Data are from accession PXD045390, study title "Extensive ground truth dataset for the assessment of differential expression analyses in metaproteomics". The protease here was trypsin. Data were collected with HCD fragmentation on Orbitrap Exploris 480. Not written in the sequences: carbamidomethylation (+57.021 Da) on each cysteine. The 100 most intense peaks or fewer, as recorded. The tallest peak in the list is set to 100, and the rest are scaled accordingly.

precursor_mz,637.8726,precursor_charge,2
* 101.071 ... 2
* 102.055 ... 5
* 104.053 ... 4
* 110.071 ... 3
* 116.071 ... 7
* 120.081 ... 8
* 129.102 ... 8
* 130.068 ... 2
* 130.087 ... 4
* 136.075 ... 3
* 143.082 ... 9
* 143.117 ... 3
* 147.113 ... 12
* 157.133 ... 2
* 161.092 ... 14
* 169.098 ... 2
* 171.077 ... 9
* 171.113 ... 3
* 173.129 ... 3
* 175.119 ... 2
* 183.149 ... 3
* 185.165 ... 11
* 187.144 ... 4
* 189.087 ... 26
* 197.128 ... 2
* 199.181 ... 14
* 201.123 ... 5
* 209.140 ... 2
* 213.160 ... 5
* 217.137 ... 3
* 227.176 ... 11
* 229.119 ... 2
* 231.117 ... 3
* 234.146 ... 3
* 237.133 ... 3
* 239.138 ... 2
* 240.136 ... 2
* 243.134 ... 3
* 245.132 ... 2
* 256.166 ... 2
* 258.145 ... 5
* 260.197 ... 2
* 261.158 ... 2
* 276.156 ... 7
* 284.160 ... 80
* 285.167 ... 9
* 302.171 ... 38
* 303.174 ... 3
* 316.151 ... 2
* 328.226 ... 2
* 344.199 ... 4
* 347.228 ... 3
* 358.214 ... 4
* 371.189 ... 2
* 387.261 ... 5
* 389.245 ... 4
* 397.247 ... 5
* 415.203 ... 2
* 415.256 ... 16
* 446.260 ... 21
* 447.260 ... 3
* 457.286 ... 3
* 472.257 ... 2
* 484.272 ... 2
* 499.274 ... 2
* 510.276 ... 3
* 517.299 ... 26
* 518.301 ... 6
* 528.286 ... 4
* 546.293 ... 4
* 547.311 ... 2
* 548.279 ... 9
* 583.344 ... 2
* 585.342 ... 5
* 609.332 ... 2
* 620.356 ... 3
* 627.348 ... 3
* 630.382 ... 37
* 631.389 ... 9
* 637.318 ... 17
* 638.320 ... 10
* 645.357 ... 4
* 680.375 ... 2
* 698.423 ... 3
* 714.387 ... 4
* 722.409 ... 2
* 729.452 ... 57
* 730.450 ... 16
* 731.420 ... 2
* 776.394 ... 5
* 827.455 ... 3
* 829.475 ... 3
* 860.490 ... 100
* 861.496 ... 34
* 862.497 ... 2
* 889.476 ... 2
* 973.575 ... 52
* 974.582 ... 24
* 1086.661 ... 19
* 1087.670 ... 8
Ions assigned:
* 147.11 = y1+ +K
* 276.16 = y2+ +E
* 446.26 = y4+ +GL
* 517.30 = y5+ +A
* 630.38 = y6+ +L
* 729.45 = y7+ +V
* 860.49 = y8+ +M
* 973.58 = y9+ +L
* 1086.66 = y10+ +L
* 189.09 = b2+ +ST
* 302.17 = b3+ +L
* 415.26 = b4+ +L
* 546.29 = b5+ +M
* 129.10 = y1-H2O+
* 130.09 = y1-NH3+
* 258.15 = y2-H2O+
* 171.08 = b2-H2O+
* 284.16 = b3-H2O+
* 397.25 = b4-H2O+
* 528.29 = b5-H2O+
* 627.35 = b6-H2O+
* 161.09 = a2+
* 387.26 = a4+
* 518.30 = a5+
* 143.12 = int(GL-CO)
* 171.11 = int(GL)
* 185.17 = int(VL-CO)
* 199.18 = int(LL-CO)
* 213.16 = int(VL)
* 217.14 = int(LM-CO)
* 227.18 = int(LL)
* 231.12 = int(MV)
* 243.13 = int(LE)
* 245.13 = int(LM)
* 328.23 = int(TLL)
* 344.20 = int(LMV)
* 358.21 = int(LLM)
* 371.19 = int(AGLE)
* 457.29 = int(LLMV)
* 102.06 = immonium E
* 104.05 = immonium M
* 285.17 = b3-H2O+ iso1
* 303.17 = b3+ iso1
* 447.26 = y4+ iso1
* 631.39 = y6+ iso1
* 730.45 = y7+ iso1
* 861.50 = y8+ iso1
* 862.50 = y8+ iso2
* 974.58 = y9+ iso1
* 1087.67 = y10+ iso1
Match: STLLMVLAGLEK, 99%
Modified residues: none
Molecular formula: C57H103N13O17S
Theoretical neutral mass: 1273.7316 Da
Precursor error: -0.7 ppm
Share of listed intensity explained: 81%
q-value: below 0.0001
Neutral mass: 1273.731 Da
Order not shown by the fragments: S1-T2, G9-L10